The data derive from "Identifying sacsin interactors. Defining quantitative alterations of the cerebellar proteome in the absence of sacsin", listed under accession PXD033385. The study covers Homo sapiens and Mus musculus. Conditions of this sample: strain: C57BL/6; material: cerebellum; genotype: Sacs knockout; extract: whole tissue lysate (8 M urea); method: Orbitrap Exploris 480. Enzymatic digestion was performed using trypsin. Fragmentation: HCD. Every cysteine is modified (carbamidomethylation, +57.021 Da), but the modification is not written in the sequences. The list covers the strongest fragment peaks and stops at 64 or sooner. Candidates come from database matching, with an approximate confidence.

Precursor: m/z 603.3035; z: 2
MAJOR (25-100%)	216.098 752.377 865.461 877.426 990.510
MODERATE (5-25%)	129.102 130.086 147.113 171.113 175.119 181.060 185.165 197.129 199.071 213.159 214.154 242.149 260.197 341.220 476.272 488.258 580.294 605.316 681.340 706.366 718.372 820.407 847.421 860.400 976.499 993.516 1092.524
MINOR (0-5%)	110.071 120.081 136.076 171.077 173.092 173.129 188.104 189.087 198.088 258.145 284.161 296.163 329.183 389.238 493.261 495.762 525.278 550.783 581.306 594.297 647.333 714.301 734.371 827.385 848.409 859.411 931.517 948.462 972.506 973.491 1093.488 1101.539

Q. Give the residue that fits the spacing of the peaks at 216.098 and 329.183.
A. Gap: 113.085 | Match: leucine or isoleucine (L/I) | Residue mass: 113.084

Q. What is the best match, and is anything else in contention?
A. SQIGNTESELK
Confidence: firm
Runners-up: none found

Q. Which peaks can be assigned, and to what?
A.
y1-H2O: 129.102
y1-NH3: 130.086
y1: 147.113
int IG: 171.113
a2: 188.104
b2-H2O: 198.088
b2-NH3: 199.071
int QI-CO: 214.154
b2: 216.098
int QI: 242.149
y2: 260.197
b3: 329.183
y3: 389.238
y4: 476.272
y9^2+: 495.762
y10-H2O^2+: 550.783
precursor-H2O^2+: 594.297
y5: 605.316
y6: 706.366
y7: 820.407
y8-H2O: 859.411
y8-NH3: 860.400
y8: 877.426
y9-H2O: 972.506
y9-NH3: 973.491
y9: 990.510
y10-NH3: 1101.539